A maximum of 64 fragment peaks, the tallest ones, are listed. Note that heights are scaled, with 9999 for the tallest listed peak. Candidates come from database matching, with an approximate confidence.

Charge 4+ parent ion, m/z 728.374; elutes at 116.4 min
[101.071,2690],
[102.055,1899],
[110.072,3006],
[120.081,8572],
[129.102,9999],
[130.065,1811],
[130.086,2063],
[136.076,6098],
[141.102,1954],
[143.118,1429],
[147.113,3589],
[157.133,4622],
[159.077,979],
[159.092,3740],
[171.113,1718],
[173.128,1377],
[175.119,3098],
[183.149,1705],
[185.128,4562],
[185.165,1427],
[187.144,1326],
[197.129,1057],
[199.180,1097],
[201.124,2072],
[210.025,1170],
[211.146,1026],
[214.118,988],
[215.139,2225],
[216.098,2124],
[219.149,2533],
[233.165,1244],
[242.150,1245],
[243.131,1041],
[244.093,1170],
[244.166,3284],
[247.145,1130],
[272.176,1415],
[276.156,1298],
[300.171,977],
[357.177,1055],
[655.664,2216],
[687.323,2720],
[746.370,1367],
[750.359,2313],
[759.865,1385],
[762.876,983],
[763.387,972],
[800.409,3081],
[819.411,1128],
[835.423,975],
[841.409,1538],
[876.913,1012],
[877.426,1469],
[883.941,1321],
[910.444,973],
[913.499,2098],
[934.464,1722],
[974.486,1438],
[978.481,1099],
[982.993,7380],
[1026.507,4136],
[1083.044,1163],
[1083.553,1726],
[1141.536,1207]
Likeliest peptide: IATSSASQLSPTELTEMRNDLFNKEK
Confidence: probable
Modified residues: none
Calculated monoisotopic mass: 2909.4441 Da
Bonds covered: 9 of 25
Source protein: Large ribosomal subunit protein mL39 (MRPL39, Q9NYK5)
Species: Homo sapiens
Measured neutral mass: 2909.467 Da
Matched peaks: imm(Q) 101.071, imm(E) 102.055, imm(F) 120.081, y1-H2O 129.102, y1-NH3 130.086, y1 147.113, a2 157.133, b2 185.128, y2 276.156, y16 3+ 655.664, b8 746.370, y12 2+ 762.876, y14 2+ 883.941, y15 2+ 934.464, y16-NH3 2+ 974.486, y16 2+ 982.993, y17 2+ 1026.507, y18 2+ 1083.044, y18 2+ M+1 1083.553

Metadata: Sample: Homo sapiens. The peptide ions were fragmented by HCD.